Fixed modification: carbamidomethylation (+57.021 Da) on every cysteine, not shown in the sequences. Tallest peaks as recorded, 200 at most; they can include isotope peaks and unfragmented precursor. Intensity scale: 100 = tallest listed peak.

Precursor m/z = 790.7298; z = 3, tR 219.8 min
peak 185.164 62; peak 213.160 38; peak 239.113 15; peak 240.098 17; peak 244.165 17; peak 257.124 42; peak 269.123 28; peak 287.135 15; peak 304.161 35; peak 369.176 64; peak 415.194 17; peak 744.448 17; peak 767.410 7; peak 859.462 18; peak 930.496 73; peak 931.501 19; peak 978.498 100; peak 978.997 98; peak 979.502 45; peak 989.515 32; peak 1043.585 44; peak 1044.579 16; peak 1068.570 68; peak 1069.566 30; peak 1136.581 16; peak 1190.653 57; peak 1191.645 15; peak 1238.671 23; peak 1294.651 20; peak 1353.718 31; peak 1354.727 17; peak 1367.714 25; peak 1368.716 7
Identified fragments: 744.448 y6+; 859.462 y7+; 930.496 y8+; 1043.585 y9+; 1190.653 y10+; 1353.718 y11+; 978.498 y17++; 287.135 b3+; 415.194 b4+; 269.123 b3-H2O+; 257.124 int QQ; 369.176 int PGVD; 931.501 y8+ iso1; 978.997 y17++ iso1; 979.502 y17++ iso2; 1044.579 y9+ iso1; 1354.727 y11+ iso1
Hits:
1. ASQQPGVDSFYFLADYHALIK: 90%
Explained intensity: 62%
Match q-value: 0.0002
Protein: Tryptophan--tRNA ligase (trpS, Q88NA1)
Location: 30-50
Organism: Pseudomonas putida
Residues whose order the peaks leave open: A1-Q3, P5-F10, Y16-K21
Further peaks fit a co-eluting peptide: LVEGISTLAAAFYPK (2+, m/z 790.44): 213.160 b2+; 244.165 y2+; 767.410 y7+; 1068.570 y10+; 1238.671 y12+; 1367.714 y13+

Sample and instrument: The sample under study is from Pseudomonas putida KT2440. Sample details: strain: PaW85 (KT2440 isogenic); material: whole cells; genotype: truA deletion; medium: M9 glucose + casamino acids; time: mid-log phase. Proteolysis: trypsin. The experiment used LTQ Orbitrap XL as its mass spectrometer.